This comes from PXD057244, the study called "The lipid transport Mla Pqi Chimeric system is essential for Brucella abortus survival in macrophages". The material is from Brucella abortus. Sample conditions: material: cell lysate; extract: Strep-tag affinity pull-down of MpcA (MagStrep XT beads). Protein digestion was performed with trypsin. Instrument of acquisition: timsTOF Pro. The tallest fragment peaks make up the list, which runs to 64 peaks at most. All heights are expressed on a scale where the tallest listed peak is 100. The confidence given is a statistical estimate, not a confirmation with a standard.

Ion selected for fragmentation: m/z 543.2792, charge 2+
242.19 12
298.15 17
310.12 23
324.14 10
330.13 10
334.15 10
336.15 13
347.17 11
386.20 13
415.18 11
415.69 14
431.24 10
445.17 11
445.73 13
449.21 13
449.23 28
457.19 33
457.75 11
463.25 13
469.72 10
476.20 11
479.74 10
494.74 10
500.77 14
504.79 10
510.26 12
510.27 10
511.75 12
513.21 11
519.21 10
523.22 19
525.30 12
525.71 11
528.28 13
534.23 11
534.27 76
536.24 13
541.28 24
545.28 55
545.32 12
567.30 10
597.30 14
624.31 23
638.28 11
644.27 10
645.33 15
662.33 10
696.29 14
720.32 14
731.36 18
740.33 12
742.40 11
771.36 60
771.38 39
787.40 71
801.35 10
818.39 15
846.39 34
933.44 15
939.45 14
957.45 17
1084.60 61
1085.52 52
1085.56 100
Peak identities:
567.30,y5
624.31,y6
771.38,y7
386.20,y7++
957.45,y8
771.36,b6
939.45,b8
298.15,b2-NH3
534.27,prec-H2O++
1085.56,prec
310.12,internal-GHD
Possible peptides:
- KWFGHDPAK: 0.99
Calculated monoisotopic mass: 1084.5454 Da
Explained intensity: 30%
Bonds covered: 6 of 8
From protein: Uroporphyrin-III C-methyltransferase (BruAb2_0745, Q577N7)
Position in protein: 53-61
Measured neutral mass: 1084.544 Da